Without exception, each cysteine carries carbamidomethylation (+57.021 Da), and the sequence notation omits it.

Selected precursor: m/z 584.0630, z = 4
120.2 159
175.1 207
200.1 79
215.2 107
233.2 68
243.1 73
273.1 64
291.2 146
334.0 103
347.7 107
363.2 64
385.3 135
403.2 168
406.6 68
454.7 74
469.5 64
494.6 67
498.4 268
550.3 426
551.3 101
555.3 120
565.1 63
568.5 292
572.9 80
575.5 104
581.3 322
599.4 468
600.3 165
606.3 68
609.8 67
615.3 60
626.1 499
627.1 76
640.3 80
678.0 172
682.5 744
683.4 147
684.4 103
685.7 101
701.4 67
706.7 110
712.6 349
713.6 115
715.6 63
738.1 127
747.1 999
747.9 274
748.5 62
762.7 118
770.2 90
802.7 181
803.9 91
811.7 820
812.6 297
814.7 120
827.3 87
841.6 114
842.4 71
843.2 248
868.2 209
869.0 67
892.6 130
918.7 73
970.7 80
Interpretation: RDLLTLEELDRLCGVFIDR
Reliability: secure
Next best: -
Calculated monoisotopic mass: 2332.2209 Da | Bond coverage: 14 of 18 | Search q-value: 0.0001 | Taxon: Methylorubrum extorquens
Assignments: 120.2 imm. F; 175.1 y1; 273.1 y2-NH3; 385.3 b3; 403.2 y3; 498.4 b4 or y12+++; 550.3 y4; 551.3 y4 M+1; 568.5 y9++; 581.3 b5-H2O; 599.4 b5; 600.3 b5 M+1; 626.1 y10++; 678.0 b11++; 682.5 y11++; 712.6 b6; 713.6 b6 M+1; 738.1 y12-H2O++; 747.1 y12++; 811.7 y13++; 814.7 b13++; 841.6 b7; 843.2 b14++; 868.2 y14++; 892.6 b15++; 918.7 y15++; 970.7 b8

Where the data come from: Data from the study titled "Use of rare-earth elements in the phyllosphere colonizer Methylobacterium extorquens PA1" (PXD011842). The sample derives from Methylorubrum extorquens PA1. The sample: strain: PA1; material: bacterial cells. For digestion, trypsin was used. Measured on Orbitrap Fusion (HCD). Fragment tolerance: 0.5 m/z.